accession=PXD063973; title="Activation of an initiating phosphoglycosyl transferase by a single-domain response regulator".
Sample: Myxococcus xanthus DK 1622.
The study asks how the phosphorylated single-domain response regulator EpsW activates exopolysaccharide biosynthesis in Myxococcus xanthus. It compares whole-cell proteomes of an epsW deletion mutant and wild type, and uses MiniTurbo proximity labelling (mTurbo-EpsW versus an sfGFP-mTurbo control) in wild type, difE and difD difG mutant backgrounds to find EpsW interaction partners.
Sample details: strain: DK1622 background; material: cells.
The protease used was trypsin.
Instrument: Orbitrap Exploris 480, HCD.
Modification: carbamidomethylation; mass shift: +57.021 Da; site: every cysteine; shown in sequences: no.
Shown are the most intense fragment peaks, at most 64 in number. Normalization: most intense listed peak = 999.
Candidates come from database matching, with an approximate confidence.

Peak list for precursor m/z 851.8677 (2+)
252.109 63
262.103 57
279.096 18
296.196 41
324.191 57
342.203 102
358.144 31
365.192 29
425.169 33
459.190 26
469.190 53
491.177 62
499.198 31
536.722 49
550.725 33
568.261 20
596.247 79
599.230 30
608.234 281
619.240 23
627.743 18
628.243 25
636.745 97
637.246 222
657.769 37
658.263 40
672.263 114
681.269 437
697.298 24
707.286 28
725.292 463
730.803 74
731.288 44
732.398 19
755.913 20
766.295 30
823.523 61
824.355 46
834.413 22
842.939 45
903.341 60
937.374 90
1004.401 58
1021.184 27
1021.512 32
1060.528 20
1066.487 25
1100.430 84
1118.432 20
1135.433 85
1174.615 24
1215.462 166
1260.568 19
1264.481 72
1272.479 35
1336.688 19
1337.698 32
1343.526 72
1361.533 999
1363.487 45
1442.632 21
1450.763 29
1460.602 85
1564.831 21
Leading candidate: EIVPEMTHEPDYDGA
Match confidence: firm
Alternatives: none close
Mods: none
Elemental formula: C73H107N17O28S
Theoretical neutral mass: 1701.7192 Da
Error: +1.0 ppm
Species: Myxococcus xanthus
Observed mass: 1701.721 Da
Order taken from the database: E1-I2, P10-D11, D13-A15
Matched peaks: 262.103 [y3], 279.096 [DY internal], 324.191 [b3-18], 342.203 [b3], 358.144 [PEM internal], 425.169 [y4], 459.190 [PEMT internal], 491.177 [PDYD internal], 499.198 [EMTH internal], 596.247 [PEMTH internal], 619.240 [y6-18], 637.246 [y6], 672.263 [y12-18(2+)], 681.269 [y12(2+)], 725.292 [PEMTHE internal], 730.803 [y13(2+)], 766.295 [y7], 903.341 [y8], 1004.401 [y9], 1066.487 [b9], 1135.433 [y10], 1260.568 [b11-18], 1264.481 [y11], 1343.526 [y12-18], 1361.533 [y12], 1460.602 [y13]